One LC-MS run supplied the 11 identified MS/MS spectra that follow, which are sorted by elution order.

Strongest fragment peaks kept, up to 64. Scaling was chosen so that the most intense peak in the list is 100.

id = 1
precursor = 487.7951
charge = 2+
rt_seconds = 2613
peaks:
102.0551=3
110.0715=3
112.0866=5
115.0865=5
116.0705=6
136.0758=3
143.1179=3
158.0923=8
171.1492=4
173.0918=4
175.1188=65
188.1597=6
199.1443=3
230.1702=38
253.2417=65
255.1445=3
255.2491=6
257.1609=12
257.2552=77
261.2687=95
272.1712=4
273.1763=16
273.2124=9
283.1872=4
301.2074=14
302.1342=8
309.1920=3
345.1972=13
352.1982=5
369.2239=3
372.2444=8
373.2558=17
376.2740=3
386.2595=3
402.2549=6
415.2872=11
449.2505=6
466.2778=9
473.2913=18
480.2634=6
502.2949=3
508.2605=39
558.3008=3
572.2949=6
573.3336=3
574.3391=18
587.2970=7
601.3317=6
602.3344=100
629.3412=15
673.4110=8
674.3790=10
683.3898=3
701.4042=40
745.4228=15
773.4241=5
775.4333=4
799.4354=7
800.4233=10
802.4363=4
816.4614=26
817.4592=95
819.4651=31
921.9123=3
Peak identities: 175.1188 is y1 +R; 373.2558 is y3 +VV; 502.2949 is y4 +E; 573.3336 is y5 +A; 674.3790 is y6 +T; 301.2074 is b1 +(+229.16)-A; 402.2549 is b2 +T; 473.2913 is b3 +A; 602.3344 is b4 +E; 701.4042 is b5 +V; 158.0923 is y1-NH3; 257.1609 is y2-NH3; 683.3898 is b5-H2O; 273.2124 is a1; 574.3391 is a4; 673.4110 is a5; 302.1342 is int. TAE; 102.0551 is E immonium; 112.0866 is R-NH3 immonium; 230.1702 is cleaved tag
Candidates, best first:
- (+229.16)-ATAEVVR [confident]
Calculated monoisotopic mass: 973.5759 Da
Matched intensity: 37%
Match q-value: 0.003
Precursor neutral mass: 973.576 Da

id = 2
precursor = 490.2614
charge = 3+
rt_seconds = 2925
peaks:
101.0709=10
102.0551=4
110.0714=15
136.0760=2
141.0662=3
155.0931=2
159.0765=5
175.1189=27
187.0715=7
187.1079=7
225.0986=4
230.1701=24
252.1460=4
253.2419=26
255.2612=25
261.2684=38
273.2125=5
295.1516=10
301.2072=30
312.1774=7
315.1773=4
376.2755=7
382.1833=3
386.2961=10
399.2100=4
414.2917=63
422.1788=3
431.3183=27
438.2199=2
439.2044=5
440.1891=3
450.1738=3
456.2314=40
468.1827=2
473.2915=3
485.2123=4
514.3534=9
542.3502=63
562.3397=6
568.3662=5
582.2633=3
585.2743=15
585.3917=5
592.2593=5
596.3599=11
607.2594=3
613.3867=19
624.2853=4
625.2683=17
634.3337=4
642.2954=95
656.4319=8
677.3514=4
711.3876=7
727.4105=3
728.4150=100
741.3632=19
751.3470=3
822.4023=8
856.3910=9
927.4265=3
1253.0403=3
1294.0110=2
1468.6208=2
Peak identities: 175.1189 is y1 +R; 312.1774 is y2 +H; 399.2100 is y3 +S; 456.2314 is y4 +G; 585.2743 is y5 +E; 642.2954 is y6 +G; 741.3632 is y7 +V; 856.3910 is y8 +D; 927.4265 is y9 +A; 301.2072 is b1 +(+229.16)-A; 414.2917 is b2 +L; 542.3502 is b3 +Q; 613.3867 is b4 +A; 728.4150 is b5 +D; 295.1516 is y2-NH3; 382.1833 is y3-NH3; 438.2199 is y4-H2O; 439.2044 is y4-NH3; 624.2853 is y6-H2O; 625.2683 is y6-NH3; 596.3599 is b4-NH3; 711.3876 is b5-NH3; 273.2125 is a1; 386.2961 is a2; 514.3534 is a3; 585.3917 is a4; 159.0765 is int. AD-CO; 187.0715 is int. AD; 225.0986 is int. SH; 101.0709 is Q immonium; 102.0551 is E immonium; 110.0714 is H immonium; 230.1701 is cleaved tag
Candidates, best first:
- (+229.16)-ALQADVGEGSHR [confident]
Calculated monoisotopic mass: 1467.7633 Da
Matched intensity: 74%
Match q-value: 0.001
Precursor neutral mass: 1467.762 Da

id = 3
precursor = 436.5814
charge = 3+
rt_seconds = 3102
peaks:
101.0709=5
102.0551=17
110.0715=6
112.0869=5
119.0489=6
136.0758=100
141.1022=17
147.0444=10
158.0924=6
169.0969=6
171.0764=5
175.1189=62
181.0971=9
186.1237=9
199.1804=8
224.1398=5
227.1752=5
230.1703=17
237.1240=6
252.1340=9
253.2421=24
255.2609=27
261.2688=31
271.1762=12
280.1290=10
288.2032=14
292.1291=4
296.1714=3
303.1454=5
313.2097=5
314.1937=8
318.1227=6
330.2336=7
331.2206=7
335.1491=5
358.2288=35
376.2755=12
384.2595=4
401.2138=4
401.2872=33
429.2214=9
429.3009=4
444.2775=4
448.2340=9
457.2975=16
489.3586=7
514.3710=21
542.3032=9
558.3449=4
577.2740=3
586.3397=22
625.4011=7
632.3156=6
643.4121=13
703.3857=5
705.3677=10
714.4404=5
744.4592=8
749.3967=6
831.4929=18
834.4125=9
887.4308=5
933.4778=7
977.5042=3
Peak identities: 175.1189 is y1 +R; 331.2206 is y2 +R; 358.2288 is b1 +(+229.16)-Q; 457.2975 is b2 +V; 586.3397 is b3 +E; 749.3967 is b4 +Y; 158.0924 is y1-NH3; 313.2097 is y2-H2O; 314.1937 is y2-NH3; 429.2214 is y3-NH3; 542.3032 is y4-NH3; 705.3677 is y5-NH3; 834.4125 is y6-NH3; 933.4778 is y7-NH3; 330.2336 is a1; 429.3009 is a2; 558.3449 is a3; 101.0709 is Q immonium; 102.0551 is E immonium; 112.0869 is R-NH3 immonium; 136.0758 is Y immonium; 230.1703 is cleaved tag
Candidates, best first:
- (+229.16)-QVEYIDRR [confident]
Calculated monoisotopic mass: 1306.7196 Da
Matched intensity: 47%
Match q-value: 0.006
Precursor neutral mass: 1306.722 Da

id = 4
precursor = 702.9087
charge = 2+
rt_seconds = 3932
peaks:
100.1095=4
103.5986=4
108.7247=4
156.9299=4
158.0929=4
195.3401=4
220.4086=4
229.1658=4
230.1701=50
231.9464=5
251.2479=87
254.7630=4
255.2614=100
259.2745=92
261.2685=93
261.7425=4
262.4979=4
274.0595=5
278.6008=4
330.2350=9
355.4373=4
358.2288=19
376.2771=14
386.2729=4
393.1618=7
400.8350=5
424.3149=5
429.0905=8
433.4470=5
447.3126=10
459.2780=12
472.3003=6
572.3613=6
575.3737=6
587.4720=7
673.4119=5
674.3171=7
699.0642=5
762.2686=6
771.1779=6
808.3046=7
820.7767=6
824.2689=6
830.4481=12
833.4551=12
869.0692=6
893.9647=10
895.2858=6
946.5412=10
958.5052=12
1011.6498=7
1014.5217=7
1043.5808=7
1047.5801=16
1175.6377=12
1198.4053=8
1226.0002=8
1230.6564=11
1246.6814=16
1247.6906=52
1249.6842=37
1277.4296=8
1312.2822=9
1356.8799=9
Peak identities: 376.2771 is y1 +K(+229.16); 447.3126 is y2 +A; 575.3737 is y3 +Q; 833.4551 is y5 +EE; 946.5412 is y6 +L; 1047.5801 is y7 +T; 358.2288 is b1 +(+229.16)-Q; 459.2780 is b2 +T; 572.3613 is b3 +L; 830.4481 is b5 +EE; 958.5052 is b6 +Q; 330.2350 is a1; 230.1701 is cleaved tag
Candidates, best first:
- (+229.16)-QTLEEQAK(+229.16) [confident]
Calculated monoisotopic mass: 1403.8026 Da
Matched intensity: 20%
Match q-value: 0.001
Precursor neutral mass: 1403.803 Da

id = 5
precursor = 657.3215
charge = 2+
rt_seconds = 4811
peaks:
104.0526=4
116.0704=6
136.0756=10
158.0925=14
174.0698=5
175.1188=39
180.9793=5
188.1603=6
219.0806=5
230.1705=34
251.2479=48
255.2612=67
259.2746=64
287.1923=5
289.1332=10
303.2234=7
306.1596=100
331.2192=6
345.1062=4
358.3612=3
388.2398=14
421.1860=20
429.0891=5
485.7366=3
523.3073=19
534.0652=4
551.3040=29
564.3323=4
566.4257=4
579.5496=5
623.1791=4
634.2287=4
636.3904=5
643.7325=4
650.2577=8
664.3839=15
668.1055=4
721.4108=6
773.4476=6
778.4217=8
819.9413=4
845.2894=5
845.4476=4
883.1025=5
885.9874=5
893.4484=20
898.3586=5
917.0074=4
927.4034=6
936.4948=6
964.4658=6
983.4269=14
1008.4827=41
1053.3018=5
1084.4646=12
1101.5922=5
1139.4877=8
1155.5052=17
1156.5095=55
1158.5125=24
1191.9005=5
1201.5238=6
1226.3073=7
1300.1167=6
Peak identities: 175.1188 is y1 +R; 306.1596 is y2 +M; 421.1860 is y3 +D; 650.2577 is y6 +GGD; 983.4269 is y9 +GYI; 331.2192 is b1 +(+229.16)-T; 388.2398 is b2 +G; 551.3040 is b3 +Y; 664.3839 is b4 +I; 721.4108 is b5 +G; 778.4217 is b6 +G; 893.4484 is b7 +D; 1008.4827 is b8 +D; 158.0925 is y1-NH3; 289.1332 is y2-NH3; 303.2234 is a1; 523.3073 is a3; 636.3904 is a4; 345.1062 is int. GGDD; 104.0526 is M immonium; 136.0756 is Y immonium; 230.1705 is cleaved tag
Candidates, best first:
- (+229.16)-TGYIGGDDMR [confident]
Calculated monoisotopic mass: 1312.6284 Da
Matched intensity: 48%
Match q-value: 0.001
Precursor neutral mass: 1312.628 Da

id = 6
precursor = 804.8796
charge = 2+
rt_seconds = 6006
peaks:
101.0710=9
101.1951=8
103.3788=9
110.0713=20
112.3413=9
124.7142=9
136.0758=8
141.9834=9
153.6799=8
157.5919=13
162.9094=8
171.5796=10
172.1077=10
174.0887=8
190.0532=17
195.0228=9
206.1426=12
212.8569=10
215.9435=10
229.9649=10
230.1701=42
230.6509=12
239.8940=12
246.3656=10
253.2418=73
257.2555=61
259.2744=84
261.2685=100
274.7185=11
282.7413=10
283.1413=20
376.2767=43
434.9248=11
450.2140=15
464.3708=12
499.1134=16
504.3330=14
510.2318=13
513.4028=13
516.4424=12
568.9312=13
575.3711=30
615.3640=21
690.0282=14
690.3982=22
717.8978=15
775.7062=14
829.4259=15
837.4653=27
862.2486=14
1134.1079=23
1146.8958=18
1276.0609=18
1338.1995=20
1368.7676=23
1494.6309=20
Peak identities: 376.2767 is y1 +K(+229.16); 504.3330 is y2 +Q; 575.3711 is y3 +A; 690.3982 is y4 +D; 837.4653 is y5 +F; 190.0532 is b1 +(+42.01)-M(+15.99); 101.0710 is Q immonium; 230.1701 is cleaved tag
Candidates, best first:
- (+42.01)-M(+15.99)DAGGPGQFDAQK(+229.16) [fairly confident]
Calculated monoisotopic mass: 1607.7453 Da
Matched intensity: 19%
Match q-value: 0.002
Precursor neutral mass: 1607.745 Da

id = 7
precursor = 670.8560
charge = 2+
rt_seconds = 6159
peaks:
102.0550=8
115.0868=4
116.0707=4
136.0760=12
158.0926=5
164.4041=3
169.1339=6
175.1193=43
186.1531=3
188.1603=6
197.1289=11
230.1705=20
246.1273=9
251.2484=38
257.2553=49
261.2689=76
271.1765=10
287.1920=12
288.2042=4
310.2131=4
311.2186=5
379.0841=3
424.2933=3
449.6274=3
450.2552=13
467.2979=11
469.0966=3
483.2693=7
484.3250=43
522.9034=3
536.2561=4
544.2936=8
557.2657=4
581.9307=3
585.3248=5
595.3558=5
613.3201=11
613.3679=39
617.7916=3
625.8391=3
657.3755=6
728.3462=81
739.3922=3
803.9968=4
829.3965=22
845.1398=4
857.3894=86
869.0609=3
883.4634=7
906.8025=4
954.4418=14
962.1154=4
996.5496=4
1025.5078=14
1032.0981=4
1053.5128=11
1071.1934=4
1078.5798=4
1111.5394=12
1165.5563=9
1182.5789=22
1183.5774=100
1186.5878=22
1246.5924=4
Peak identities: 175.1193 is y1 +R; 288.2042 is y2 +L; 484.3250 is y4 +PV; 613.3679 is y5 +E; 287.1920 is b1 +(+229.16)-G; 450.2552 is b2 +Y; 613.3201 is b3 +Y; 728.3462 is b4 +D; 857.3894 is b5 +E; 954.4418 is b6 +P; 1053.5128 is b7 +V; 158.0926 is y1-NH3; 271.1765 is y2-NH3; 467.2979 is y4-NH3; 595.3558 is y5-H2O; 585.3248 is a3; 829.3965 is a5; 169.1339 is int. PV-CO; 197.1289 is int. PV; 310.2131 is int. PVL; 102.0550 is E immonium; 136.0760 is Y immonium; 230.1705 is cleaved tag
Candidates, best first:
- (+229.16)-GYYDEPVLR [confident]
Calculated monoisotopic mass: 1339.6975 Da
Matched intensity: 50%
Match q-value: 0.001
Precursor neutral mass: 1339.697 Da

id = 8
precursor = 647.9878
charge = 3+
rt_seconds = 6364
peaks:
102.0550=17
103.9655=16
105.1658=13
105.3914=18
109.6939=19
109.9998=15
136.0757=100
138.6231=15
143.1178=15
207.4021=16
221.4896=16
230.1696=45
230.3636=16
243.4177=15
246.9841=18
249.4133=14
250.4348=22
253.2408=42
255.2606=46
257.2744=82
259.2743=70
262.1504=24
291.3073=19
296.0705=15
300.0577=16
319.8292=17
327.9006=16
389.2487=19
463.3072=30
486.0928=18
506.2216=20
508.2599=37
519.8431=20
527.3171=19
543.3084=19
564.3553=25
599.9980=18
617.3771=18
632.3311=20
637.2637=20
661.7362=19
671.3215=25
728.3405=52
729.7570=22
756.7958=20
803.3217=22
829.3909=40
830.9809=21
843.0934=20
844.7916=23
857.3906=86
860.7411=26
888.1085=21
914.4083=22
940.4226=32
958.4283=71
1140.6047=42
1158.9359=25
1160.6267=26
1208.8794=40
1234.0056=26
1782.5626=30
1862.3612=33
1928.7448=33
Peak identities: 463.3072 is y2 +SK(+229.16); 564.3553 is y3 +T; 508.2599 is b2 +(+229.16)-YD; 671.3215 is b3 +Y; 728.3405 is b4 +G; 857.3906 is b5 +E; 958.4283 is b6 +T; 617.3771 is y4-H2O; 940.4226 is b6-H2O; 829.3909 is a5; 102.0550 is E immonium; 136.0757 is Y immonium; 230.1696 is cleaved tag
Candidates, best first:
- (+229.16)-YDYGETYGEATSK(+229.16) [confident]
Calculated monoisotopic mass: 1940.9409 Da
Matched intensity: 32%
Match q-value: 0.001
Precursor neutral mass: 1940.942 Da

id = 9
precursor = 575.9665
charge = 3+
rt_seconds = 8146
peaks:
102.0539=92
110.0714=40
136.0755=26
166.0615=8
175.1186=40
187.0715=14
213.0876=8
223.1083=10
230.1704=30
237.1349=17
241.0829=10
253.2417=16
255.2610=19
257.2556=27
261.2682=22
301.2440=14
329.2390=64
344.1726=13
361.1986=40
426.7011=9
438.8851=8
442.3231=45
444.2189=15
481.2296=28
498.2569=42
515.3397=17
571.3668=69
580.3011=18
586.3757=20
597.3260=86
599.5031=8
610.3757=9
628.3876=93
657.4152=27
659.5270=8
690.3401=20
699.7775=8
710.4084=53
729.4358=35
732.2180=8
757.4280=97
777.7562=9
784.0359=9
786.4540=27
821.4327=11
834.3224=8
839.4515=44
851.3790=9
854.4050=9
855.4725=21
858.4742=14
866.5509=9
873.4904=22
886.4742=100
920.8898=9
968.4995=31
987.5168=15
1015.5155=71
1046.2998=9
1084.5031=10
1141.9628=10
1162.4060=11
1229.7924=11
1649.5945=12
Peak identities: 175.1186 is y1 +R; 690.3401 is y6; 515.3397 is b3 +(+229.16)-ALT; 586.3757 is b4 +A; 657.4152 is b5 +A; 786.4540 is b6 +E; 873.4904 is b7 +S; 444.2189 is y4-H2O; 223.1083 is y4-NH3²⁺; 855.4725 is b7-H2O; 102.0539 is E immonium; 136.0755 is Y immonium; 230.1704 is cleaved tag
Candidates, best first:
- (+229.16)-ALTAAESYIDTEGR [fairly confident]
Calculated monoisotopic mass: 1724.8784 Da
Matched intensity: 21%
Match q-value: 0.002
Precursor neutral mass: 1724.878 Da

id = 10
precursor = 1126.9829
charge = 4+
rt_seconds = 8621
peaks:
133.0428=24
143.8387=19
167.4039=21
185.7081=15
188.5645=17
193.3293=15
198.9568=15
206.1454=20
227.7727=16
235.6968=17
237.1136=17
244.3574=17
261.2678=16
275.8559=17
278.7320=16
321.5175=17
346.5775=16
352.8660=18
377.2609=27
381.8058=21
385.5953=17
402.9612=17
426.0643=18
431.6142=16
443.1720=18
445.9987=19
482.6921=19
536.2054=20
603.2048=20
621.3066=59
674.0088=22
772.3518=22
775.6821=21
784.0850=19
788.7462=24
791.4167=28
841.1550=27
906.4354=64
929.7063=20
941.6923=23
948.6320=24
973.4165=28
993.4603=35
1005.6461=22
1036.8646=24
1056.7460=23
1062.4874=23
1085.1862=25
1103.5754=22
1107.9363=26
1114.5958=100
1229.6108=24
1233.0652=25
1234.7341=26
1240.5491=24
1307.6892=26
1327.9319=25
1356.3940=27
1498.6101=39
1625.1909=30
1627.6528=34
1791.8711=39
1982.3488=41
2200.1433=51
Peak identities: 1114.5958 is y7; 1229.6108 is y8 +D; 621.3066 is b3 +(+229.16)-DFE; 791.4167 is b5 +IG; 906.4354 is b6 +D; 993.4603 is b7 +S; 1240.5491 is b9 +SC(+57.02); 1498.6101 is b11 +EE; 1627.6528 is b12 +E; 1062.4874 is b8-H2O; 133.0428 is C(cam) immonium
Candidates, best first:
- (+229.16)-DFEIGDSSC(+57.02)EEEC(+57.02)IPGC(+57.02)QC(+57.02)PDGEFLDDHGEC(+57.02)VK(+229.16)R [fairly confident]
Calculated monoisotopic mass: 4503.9064 Da
Matched intensity: 28%
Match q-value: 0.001
Precursor neutral mass: 4503.902 Da

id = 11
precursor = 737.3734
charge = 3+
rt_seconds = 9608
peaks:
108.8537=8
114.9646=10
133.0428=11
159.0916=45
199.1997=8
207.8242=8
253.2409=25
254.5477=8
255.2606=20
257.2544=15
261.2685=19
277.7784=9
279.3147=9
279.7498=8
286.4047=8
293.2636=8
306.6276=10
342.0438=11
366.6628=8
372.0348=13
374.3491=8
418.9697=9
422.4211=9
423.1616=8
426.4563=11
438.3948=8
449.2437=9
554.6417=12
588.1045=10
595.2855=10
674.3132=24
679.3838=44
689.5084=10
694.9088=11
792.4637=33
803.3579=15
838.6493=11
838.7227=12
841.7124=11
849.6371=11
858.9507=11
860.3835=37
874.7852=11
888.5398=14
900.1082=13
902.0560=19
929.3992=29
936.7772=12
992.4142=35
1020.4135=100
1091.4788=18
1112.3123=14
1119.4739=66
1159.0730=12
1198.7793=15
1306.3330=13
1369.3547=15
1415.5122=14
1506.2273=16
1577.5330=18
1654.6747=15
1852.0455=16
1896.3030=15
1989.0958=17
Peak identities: 679.3838 is y4; 792.4637 is y5 +L; 674.3132 is b4; 803.3579 is b5 +E; 860.3835 is b6 +G; 1020.4135 is b7 +C(+57.02); 1119.4739 is b8 +V; 888.5398 is y6-NH3; 992.4142 is a7; 1091.4788 is a8; 133.0428 is C(cam) immonium; 159.0916 is W immonium
Candidates, best first:
- (+229.16)-AEDEEGC(+57.02)VWLLSESK(+229.16) [confident]
Calculated monoisotopic mass: 2209.0978 Da
Matched intensity: 41%
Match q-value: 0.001
Precursor neutral mass: 2209.098 Da

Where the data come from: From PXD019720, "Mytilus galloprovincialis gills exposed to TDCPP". The sample derives from Mytilus galloprovincialis. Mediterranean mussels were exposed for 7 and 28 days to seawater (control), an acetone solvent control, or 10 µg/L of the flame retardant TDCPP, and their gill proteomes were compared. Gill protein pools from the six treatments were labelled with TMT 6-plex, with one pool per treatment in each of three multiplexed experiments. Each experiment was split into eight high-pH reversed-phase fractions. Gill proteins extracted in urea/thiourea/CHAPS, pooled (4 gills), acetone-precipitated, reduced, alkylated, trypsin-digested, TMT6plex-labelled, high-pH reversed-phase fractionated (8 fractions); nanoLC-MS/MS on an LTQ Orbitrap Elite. Sample conditions: run type: fraction series; material: gills; mixed conditions: control, solvent control (acetone) and TDCPP 10 µg/L at 7 and 28 days; extract: high pH reversed-phase peptide fraction; fraction: fraction 2. Enzymatic digestion was performed using trypsin. Spectra from LTQ Orbitrap Elite.